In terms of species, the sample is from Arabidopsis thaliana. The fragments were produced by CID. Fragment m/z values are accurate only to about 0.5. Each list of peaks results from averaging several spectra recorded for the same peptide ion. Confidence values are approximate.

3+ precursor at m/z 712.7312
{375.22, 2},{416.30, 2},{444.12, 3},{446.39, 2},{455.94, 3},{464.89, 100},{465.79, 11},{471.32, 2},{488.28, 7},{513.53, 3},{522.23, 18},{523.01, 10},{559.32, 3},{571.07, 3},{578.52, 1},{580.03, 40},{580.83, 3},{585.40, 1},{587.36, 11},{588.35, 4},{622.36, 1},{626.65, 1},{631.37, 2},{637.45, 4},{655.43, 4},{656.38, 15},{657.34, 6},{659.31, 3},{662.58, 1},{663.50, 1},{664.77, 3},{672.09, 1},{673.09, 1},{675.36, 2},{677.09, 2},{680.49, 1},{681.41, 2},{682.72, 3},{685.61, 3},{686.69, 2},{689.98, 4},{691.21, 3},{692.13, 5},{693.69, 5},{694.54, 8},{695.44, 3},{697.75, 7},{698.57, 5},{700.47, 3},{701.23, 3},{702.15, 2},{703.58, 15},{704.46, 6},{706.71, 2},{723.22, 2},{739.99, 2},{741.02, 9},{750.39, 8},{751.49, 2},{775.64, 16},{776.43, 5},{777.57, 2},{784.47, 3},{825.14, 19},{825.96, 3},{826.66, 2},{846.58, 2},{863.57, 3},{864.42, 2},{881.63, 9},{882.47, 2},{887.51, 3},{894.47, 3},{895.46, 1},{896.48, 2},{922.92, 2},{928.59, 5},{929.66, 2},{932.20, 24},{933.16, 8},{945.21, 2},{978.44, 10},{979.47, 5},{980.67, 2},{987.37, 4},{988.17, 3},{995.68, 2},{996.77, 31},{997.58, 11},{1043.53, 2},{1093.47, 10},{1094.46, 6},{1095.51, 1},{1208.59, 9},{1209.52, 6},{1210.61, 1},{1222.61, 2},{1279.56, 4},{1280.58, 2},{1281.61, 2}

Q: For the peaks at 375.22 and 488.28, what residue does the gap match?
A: Delta = 113.06; match: leucine or isoleucine (L/I) (residue mass 113.08).

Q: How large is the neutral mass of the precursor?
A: Mass (neutral) 2135.172 Da, computed as (m/z − 1.00728) × 3.

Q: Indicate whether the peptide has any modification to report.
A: Yes - an iTRAQ 4-plex tag on the N-terminus and an iTRAQ 4-plex tag on K10.

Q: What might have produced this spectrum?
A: (itraq4)-ETIVYLDDDK(itraq4)PITIGR
Reliability: confident, 99%
Not ruled out: none close

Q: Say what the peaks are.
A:
- y7(2+), 464.89
- y9(2+), 580.03
- y15(2+), 932.20
- y13(2+), 825.14
- y8(2+), 522.23
- y12(2+), 775.64
- y6, 656.38
- b4, 587.36
- b7, 978.44
- b8, 1093.47
- y14(2+), 881.63
- b10(2+), 741.02
- b9, 1208.59
- b5, 750.39
- b3, 488.28
- y6 isotope, 657.34
- b9 isotope, 1209.52
- b8 isotope, 1094.46
- b7 isotope, 979.47
- y7, 928.59
- y10(2+), 637.45
- b4 isotope, 588.35
- b6, 863.57
- y5, 559.32
- y7 isotope, 929.66
- b2, 375.22
- b5 isotope, 751.49
- b6 isotope, 864.42